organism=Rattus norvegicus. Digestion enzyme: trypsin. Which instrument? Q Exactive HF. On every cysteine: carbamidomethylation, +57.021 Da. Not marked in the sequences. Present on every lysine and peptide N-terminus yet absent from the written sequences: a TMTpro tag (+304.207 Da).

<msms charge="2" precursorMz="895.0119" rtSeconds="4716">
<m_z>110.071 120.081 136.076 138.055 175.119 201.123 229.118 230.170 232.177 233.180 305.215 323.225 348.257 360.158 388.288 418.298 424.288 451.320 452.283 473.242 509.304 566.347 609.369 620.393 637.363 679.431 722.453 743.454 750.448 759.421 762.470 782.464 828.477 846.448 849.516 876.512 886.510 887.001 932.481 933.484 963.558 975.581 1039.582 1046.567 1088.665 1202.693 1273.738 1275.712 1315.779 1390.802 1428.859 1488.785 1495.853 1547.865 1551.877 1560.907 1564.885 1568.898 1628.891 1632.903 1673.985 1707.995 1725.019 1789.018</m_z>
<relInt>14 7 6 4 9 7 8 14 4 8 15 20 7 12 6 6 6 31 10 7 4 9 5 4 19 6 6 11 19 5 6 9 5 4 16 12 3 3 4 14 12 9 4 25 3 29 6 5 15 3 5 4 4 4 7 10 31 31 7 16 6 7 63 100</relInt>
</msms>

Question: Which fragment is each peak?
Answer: y1 (451.320), y2 (566.347), y3 (679.431), y6 (1039.582), b1 (452.283), b2 (509.304), b3 (637.363), b4 (750.448), b5 (849.516), b6 (963.558), y4-CH4SO (762.470), y5-CH4SO (876.512), y6-CH4SO (975.581), y7-CH4SO (1088.665), y9-CH4SO (1273.738), a1 (424.288), a3 (609.369), a4 (722.453), prec (1789.018), imm. F (120.081), whole tag (305.215)

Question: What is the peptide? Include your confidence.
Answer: FGQIVNM(ox)LDK, probability 99%

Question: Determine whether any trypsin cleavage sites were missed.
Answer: None.

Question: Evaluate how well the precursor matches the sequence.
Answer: Calculated m/z 895.0123 implies an error of -0.5 ppm.

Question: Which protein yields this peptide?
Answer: receptor protein-tyrosine kinase (Epha4, D3ZZK3), residues 871 to 880.